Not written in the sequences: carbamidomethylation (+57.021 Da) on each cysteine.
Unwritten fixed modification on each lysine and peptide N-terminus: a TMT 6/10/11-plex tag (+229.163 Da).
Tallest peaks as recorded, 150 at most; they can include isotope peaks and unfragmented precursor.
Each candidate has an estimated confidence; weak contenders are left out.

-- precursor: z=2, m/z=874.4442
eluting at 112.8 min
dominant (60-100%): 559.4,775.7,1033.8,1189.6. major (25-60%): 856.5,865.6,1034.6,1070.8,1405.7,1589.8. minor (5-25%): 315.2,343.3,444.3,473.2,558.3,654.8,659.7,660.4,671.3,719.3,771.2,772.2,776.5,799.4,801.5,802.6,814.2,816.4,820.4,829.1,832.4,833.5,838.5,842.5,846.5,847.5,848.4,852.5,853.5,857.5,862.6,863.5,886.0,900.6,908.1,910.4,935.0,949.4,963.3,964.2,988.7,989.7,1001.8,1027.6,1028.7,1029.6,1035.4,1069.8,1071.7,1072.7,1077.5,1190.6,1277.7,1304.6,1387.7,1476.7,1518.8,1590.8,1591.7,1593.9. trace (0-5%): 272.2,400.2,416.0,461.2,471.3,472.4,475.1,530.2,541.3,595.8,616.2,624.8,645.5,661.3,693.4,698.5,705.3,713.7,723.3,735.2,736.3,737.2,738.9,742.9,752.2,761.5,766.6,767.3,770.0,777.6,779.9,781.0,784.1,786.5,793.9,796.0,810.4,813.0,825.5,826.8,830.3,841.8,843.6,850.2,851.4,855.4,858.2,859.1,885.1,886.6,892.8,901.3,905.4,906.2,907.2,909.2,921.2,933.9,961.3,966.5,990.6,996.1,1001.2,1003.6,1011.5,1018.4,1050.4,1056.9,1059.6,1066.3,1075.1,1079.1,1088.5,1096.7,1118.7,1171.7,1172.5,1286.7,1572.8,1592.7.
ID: LTDCETQLSQAPR [99%]
Modified residues: only the fixed ones
Formula: C69[13C]4H123N20[15N]O26S
Monoisotopic mass: 1746.8773 Da
Protein's organism: Rattus norvegicus
Matched peaks:
- y2, 272.2
- b1 or y3, 343.3
- b2, 444.3
- y4, 471.3
- y5, 558.3
- b3, 559.4
- y6, 671.3
- b4, 719.3
- y7, 799.4
- a5, 820.4
- b5, 848.4
- p-H2O²⁺, 865.6
- y8, 900.6
- b6, 949.4
- y9-H2O, 1011.5
- y9, 1029.6
- b7-H2O, 1059.6
- b7, 1077.5
- y10-H2O, 1171.7
- y10, 1189.6
- b9, 1277.7
- y11-H2O, 1286.7
- y11, 1304.6
- y12, 1405.7
- b11, 1476.7

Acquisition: Derived from Rattus norvegicus. Experimental condition: strain: Han Wistar (RjHan:WI); time: 12 weeks on diet; diet: CDAA and CSAA animals mixed in one TMT plex. Protein cleavage by trypsin. Peptides were fragmented with CID and the spectra were recorded on Orbitrap Fusion Lumos. Fragment masses are of low resolution, good to about 0.5 m/z.